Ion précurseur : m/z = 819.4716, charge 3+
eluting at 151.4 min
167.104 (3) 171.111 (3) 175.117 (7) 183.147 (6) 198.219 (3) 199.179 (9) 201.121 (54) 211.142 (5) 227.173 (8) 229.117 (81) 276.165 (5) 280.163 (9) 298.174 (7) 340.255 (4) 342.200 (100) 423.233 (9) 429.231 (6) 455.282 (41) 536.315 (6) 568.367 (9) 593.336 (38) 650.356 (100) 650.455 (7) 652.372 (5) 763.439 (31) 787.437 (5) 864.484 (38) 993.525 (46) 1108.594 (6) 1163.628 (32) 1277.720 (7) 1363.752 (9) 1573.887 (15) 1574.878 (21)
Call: DILLLDVTPLSLGIETLGGIFTR (99%)
PTMs: none
Explained intensity: 96%
Cleavages seen: 16 of 22
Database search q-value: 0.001
Observed mass: 2455.393 Da
Residues the ladder does not order: D1-I2, D6-T8, P9-L10, S11-L12, G13-I14
Marked peaks: 171.11 int. LG, 175.12 y1+, 183.15 int. PL-CO, 199.18 int. IL-CO, 201.12 a2+, 211.14 int. PL, 227.17 int. IL, 229.12 b2+, 276.17 y2+, 280.16 int. VTP-H2O, 298.17 int. VTP, 340.26 int. ILL, 342.20 b3+, 423.23 y3+, 429.23 int. LDVT, 455.28 b4+, 536.32 y4+, 568.37 b5+, 593.34 y5+, 650.36 y6+, 763.44 y7+, 787.44 y15++, 864.48 y8+, 993.53 y9+, 1163.63 y11+, 1363.75 y13+, 1573.89 y15+, 1574.88 b15-H2O+

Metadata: Proteolytic enzyme: trypsin. Data were collected on Q Exactive.